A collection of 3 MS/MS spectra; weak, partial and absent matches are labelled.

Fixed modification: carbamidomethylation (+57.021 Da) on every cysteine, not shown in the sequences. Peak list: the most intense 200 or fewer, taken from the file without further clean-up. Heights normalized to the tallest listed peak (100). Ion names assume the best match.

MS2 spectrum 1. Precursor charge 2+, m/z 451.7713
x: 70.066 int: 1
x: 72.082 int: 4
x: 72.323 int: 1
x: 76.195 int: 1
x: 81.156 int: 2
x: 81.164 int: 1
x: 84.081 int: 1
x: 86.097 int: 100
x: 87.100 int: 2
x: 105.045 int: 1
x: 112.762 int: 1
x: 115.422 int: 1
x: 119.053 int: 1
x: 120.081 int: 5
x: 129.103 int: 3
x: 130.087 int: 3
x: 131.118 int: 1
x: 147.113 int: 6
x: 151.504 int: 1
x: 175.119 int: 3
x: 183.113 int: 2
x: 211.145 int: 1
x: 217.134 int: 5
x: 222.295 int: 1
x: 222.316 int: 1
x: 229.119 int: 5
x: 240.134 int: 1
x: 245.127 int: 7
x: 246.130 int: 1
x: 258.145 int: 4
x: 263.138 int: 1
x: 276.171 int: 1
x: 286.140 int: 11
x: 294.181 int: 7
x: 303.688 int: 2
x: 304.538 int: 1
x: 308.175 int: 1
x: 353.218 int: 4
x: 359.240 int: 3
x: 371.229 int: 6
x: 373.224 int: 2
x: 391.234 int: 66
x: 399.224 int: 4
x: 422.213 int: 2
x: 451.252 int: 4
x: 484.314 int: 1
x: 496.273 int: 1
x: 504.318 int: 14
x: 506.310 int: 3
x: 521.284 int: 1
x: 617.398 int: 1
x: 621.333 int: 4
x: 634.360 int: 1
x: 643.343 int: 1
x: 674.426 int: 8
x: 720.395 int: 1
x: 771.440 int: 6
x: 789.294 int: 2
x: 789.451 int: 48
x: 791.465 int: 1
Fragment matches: [(70.066, "immonium P"), (84.081, "immonium K-NH3"), (86.097, "immonium L/I"), (87.100, "immonium L/I isotope"), (120.081, "immonium F"), (129.103, "y1-H2O"), (130.087, "y1-NH3"), (147.113, "y1"), (211.145, "LP internal"), (217.134, "PF-CO internal"), (229.119, "b2"), (245.127, "PF internal"), (246.130, "PF internal isotope"), (258.145, "a3"), (276.171, "y2-H2O"), (286.140, "b3"), (294.181, "y2"), (371.229, "a4"), (373.224, "y3-H2O"), (391.234, "y3"), (399.224, "b4"), (504.318, "y4"), (617.398, "y5"), (674.426, "y6"), (789.451, "y7")]
Sequences that fit: {"LN[Deamidated]GILPFK": 0.99}
Monoisotopic mass: 901.5273 Da
Explained intensity: 83%
Protein match: Uncharacterized protein (SMACR_00311, A0A8S9A492)

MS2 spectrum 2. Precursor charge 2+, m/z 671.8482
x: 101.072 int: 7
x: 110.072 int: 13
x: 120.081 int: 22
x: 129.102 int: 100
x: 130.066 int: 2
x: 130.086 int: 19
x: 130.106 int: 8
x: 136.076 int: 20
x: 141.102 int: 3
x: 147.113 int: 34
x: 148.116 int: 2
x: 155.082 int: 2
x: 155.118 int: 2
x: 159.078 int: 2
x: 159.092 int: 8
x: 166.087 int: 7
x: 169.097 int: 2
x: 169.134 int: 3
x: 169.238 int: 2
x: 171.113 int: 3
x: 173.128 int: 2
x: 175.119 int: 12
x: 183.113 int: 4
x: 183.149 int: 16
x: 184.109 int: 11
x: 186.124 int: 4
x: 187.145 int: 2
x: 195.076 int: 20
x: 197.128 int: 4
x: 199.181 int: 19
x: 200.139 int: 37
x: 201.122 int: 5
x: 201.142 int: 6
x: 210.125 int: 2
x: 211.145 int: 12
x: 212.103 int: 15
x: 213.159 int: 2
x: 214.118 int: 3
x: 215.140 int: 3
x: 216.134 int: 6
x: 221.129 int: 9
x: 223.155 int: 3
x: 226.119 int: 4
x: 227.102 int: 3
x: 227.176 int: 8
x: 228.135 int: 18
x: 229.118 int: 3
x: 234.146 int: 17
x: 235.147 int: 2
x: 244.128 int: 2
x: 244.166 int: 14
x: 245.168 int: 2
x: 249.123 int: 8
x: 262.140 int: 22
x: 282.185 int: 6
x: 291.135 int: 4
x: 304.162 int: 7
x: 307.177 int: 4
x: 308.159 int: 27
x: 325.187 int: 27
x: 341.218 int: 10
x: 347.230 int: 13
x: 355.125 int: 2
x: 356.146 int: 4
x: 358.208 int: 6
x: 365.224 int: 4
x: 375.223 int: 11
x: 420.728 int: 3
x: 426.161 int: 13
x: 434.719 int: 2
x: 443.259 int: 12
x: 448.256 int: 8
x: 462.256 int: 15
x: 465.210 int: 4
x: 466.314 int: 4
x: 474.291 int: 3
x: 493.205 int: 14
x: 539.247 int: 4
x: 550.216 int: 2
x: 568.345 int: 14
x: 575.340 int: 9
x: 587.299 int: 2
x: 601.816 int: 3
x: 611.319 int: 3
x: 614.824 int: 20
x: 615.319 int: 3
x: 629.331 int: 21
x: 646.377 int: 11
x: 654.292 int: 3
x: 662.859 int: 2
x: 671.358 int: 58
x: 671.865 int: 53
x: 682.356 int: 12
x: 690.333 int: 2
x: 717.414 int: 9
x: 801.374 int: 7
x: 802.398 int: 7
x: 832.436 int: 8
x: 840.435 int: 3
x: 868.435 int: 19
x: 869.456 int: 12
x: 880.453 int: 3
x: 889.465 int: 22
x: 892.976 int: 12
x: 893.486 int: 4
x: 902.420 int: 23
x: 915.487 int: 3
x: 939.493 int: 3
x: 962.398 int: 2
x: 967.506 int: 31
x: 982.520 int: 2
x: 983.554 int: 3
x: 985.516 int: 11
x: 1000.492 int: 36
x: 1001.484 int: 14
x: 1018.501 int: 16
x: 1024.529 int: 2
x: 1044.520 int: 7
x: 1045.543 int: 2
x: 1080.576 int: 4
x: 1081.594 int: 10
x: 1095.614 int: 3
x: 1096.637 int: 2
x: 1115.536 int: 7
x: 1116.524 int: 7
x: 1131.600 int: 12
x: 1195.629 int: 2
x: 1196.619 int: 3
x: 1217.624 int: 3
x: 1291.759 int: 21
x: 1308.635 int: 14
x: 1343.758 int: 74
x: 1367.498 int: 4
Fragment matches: [(129.102, "y1-H2O"), (130.086, "y1-NH3"), (130.106, "y1-H2O isotope"), (147.113, "y1"), (148.116, "y1 isotope"), (184.109, "a2"), (195.076, "b2-NH3"), (212.103, "b2"), (216.134, "y2-H2O"), (234.146, "y2"), (235.147, "y2 isotope"), (307.177, "b3-H2O"), (308.159, "b3-NH3"), (325.187, "b3"), (347.230, "y3"), (462.256, "y4"), (575.340, "y5"), (614.824, "y12²⁺"), (646.377, "y6"), (717.414, "y7"), (832.436, "y8"), (889.465, "y9"), (1000.492, "y10-H2O"), (1001.484, "y10-NH3"), (1018.501, "y10"), (1131.600, "y11")]
Sequences that fit: {"NPLT[Formyl]GDAAIDLSK": 0.90}
Monoisotopic mass: 1341.6776 Da
Explained intensity: 34%
Protein match: Dihydroxyacetone kinase (SMACR_02626, A0A8S9A4M4)

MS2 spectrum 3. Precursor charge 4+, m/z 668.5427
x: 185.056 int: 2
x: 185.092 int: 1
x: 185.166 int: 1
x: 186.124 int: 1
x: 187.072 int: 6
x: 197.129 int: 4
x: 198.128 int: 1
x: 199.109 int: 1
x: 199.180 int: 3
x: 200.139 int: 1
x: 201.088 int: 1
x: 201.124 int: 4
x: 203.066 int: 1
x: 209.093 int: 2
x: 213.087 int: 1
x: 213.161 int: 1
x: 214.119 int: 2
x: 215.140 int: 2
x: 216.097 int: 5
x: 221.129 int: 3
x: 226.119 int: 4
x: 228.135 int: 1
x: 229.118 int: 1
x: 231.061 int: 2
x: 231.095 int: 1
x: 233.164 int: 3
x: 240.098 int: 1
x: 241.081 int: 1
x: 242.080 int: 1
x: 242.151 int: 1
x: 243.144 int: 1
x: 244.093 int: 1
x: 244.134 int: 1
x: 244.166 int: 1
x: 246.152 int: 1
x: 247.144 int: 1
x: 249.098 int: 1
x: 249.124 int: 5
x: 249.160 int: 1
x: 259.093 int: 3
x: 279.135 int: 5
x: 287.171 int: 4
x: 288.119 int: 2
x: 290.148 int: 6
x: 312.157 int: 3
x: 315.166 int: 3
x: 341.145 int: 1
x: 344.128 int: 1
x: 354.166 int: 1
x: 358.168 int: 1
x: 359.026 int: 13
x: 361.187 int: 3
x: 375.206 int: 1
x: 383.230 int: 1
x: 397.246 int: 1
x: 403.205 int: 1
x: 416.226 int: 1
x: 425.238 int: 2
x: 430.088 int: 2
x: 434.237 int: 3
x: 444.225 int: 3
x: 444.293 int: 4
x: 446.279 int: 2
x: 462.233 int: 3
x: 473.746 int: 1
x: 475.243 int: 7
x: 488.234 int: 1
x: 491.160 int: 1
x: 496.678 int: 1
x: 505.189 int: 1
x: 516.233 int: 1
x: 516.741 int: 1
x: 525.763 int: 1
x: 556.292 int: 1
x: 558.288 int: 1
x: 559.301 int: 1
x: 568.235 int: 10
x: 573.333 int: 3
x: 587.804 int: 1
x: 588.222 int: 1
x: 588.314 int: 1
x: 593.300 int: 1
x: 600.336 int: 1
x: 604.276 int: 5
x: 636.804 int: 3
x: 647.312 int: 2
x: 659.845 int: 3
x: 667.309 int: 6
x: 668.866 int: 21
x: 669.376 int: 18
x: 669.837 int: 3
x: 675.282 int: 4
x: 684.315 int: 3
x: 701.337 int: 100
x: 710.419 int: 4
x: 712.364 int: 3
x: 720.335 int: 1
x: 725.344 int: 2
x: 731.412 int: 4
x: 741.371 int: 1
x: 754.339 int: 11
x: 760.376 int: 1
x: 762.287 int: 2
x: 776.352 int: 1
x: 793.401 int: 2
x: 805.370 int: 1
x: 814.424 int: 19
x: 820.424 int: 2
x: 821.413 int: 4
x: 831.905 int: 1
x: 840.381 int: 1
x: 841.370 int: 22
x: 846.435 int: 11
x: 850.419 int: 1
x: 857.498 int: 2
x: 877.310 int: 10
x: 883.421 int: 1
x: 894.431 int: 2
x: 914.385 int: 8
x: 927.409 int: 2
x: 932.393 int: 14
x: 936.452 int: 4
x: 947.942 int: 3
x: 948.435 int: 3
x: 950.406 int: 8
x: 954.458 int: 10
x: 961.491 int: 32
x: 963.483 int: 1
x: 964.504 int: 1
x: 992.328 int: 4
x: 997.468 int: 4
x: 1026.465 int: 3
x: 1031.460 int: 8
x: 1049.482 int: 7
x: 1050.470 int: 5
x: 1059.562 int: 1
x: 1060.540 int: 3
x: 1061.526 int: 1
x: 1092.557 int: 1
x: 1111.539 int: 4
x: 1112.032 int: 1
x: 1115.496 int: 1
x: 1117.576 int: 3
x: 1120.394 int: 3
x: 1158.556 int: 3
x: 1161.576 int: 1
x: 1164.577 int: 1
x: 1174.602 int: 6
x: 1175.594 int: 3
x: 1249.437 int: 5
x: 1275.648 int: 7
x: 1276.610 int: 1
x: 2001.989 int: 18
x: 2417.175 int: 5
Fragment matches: [(185.056, "DS-H2O internal"), (203.066, "DS internal"), (214.119, "GGV internal"), (216.097, "TGG internal"), (221.129, "FT-CO internal"), (226.119, "b2-NH3"), (231.061, "DS[Formyl] internal"), (243.144, "b2"), (244.093, "DQ internal"), (247.144, "VF internal"), (249.124, "FT internal"), (315.166, "TGGV internal"), (341.145, "b3-NH3"), (358.168, "b3"), (361.187, "GGVF internal"), (475.243, "y3"), (496.678, "b9²⁺"), (559.301, "y9²⁺"), (587.804, "y10²⁺"), (588.222, "b5"), (604.276, "y4"), (684.315, "y5-NH3"), (701.337, "y5"), (762.287, "b7"), (814.424, "y6"), (831.905, "y14-NH3²⁺"), (877.310, "b8"), (961.491, "y7"), (992.328, "b9"), (1060.540, "y8"), (1117.576, "y9"), (1120.394, "b10"), (1174.602, "y10"), (1249.437, "b11"), (1275.648, "y11")]
Sequences that fit: {"NKDS[Formyl]DSSDDQEFTGGVFLPEYHR": 0.55, "[Formyl]-NKDSDSSDDQEFTGGVFLPEYHR": 0.25}
The doubt is over which residue is modified.

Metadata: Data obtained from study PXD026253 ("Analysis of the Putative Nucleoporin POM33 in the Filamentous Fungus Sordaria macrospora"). Sample: Sordaria macrospora. Cleavage enzyme: trypsin. Instrument of acquisition: Q Exactive HF. Charge deconvolution was applied to those fragments whose charge was readable.